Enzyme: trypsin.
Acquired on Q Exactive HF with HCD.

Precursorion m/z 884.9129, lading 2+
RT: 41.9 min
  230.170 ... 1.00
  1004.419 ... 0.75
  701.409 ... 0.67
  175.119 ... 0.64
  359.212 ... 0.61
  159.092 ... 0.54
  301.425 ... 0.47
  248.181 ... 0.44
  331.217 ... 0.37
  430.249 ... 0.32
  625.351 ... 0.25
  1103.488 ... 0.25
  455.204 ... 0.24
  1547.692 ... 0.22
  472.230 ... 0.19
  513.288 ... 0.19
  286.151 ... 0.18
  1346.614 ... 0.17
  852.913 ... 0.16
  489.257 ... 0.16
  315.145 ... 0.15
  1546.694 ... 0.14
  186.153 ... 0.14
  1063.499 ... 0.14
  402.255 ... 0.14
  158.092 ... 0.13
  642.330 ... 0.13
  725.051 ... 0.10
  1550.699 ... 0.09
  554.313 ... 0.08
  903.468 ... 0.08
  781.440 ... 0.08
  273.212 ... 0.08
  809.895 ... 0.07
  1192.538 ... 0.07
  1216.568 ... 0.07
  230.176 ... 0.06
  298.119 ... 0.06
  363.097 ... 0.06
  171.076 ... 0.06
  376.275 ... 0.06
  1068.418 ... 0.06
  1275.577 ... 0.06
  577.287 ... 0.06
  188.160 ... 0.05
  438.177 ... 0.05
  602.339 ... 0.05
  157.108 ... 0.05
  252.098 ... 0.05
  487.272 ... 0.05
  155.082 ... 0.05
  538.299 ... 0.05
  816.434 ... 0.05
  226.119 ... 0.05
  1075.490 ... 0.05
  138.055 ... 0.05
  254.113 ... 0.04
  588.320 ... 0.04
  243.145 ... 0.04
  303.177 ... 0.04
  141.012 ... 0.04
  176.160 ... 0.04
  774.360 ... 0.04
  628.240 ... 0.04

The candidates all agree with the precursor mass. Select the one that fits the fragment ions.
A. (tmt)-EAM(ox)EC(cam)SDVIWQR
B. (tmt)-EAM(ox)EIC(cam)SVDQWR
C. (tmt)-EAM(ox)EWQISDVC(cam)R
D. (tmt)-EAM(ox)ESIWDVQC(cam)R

Result: A, (tmt)-EAM(ox)EC(cam)SDVIWQR. Per candidate, the matched b and y ions number 13 for A, 7 for B, 6 for C and 6 for D.

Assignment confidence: almost certain
Peaks accounted for:
- y1-H2O, 157.108
- y1-NH3, 158.092
- imm W, 159.092
- y1, 175.119
- tag ion, 230.170
- y2-NH3, 286.151
- y2, 303.177
- internal WQ, 315.145
- a1, 331.217
- b1, 359.212
- internal C(cam)SD, 363.097
- a2, 402.255
- b2, 430.249
- y3-NH3, 472.230
- y3, 489.257
- b3-CH4SO, 513.288
- b3, 577.287
- y4, 602.339
- b4-CH4SO, 642.330
- y5, 701.409
- y6, 816.434
- precursor-CH4SO++, 852.913
- y7, 903.468
- b7-CH4SO, 1004.419
- y8, 1063.499
- b7, 1068.418
- b8-CH4SO, 1103.488
- y9, 1192.538
- b9-CH4SO, 1216.568
- y10-CH4SO, 1275.577
- y11-CH4SO, 1346.614